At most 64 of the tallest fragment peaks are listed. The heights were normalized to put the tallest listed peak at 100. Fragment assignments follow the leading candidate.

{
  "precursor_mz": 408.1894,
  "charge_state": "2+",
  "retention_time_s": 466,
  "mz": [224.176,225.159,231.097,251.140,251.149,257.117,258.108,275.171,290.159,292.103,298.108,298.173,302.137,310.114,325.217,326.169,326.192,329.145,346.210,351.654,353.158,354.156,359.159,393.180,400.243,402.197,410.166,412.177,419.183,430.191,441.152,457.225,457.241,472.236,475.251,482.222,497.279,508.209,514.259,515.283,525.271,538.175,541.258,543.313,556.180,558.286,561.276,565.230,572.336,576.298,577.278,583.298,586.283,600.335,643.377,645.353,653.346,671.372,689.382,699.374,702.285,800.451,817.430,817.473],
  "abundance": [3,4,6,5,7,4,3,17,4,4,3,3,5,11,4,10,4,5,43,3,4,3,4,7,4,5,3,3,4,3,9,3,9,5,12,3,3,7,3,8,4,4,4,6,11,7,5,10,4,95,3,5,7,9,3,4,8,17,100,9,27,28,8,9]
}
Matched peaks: 393.18 [y3 +MDK], 508.21 [y4 +D], 565.23 [y5 +G], 702.29 [y6 +H], 251.15 [b2 +LH], 290.16 [b3-H2O]
Interpretation: LHGDMDK - weak
Observed mass: 814.364 Da

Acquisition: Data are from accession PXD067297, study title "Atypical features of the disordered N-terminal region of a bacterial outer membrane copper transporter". Sample organism: Caulobacter vibrioides NA1000. Recorded for this sample: strain: NA1000; medium: PYE. The peptides result from digestion with trypsin. Recorded on timsTOF Pro.